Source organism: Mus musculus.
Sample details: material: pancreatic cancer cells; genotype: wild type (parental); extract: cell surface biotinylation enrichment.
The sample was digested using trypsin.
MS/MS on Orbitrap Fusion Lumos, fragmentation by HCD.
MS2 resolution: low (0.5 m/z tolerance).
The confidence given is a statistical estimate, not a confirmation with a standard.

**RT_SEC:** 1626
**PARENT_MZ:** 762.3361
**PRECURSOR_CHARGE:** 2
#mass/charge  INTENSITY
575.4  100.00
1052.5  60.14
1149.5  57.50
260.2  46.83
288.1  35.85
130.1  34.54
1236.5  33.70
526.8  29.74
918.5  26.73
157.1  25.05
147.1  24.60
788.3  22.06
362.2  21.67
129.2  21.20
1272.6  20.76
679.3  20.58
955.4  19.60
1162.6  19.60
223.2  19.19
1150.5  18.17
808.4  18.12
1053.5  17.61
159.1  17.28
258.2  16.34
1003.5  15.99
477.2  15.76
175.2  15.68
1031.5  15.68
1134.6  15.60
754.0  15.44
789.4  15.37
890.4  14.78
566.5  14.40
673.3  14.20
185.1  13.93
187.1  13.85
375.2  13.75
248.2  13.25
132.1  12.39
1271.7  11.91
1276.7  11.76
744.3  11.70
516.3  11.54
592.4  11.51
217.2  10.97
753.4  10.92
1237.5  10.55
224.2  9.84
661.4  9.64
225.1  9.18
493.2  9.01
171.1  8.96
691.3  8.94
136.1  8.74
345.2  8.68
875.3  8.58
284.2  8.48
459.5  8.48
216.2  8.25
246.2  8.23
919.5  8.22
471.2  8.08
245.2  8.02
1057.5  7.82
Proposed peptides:
1. TWSPPFESDDSQK	0.99
Modifications: none
Monoisotopic mass: 1522.6576 Da
Error: +0.0 ppm
Cleavages seen: 10 of 12
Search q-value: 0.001
Source protein: Insulin receptor (Insr, P15208)
Location: 686-698
Organism: Mus musculus
Precursor neutral mass: 1522.658 Da
Order not fixed by the main ion series: T1-W2, S11-Q12
Peak identities: 130.1 y(1)-NH3, 147.1 y(1), 159.1 immonium W, 258.2 y(2)-NH3, 260.2 a(2), 288.1 b(2), 345.2 y(3)-NH3, 362.2 y(3), 375.2 b(3), 477.2 y(4), 526.8 y(9)++, 575.4 y(10)++, 592.4 y(5), 679.3 y(6), 753.4 prec-H2O++, 808.4 y(7), 955.4 y(8), 1052.5 y(9), 1053.5 y(9) isotope, 1149.5 y(10), 1150.5 y(10) isotope, 1162.6 b(10), 1236.5 y(11), 1237.5 y(11) isotope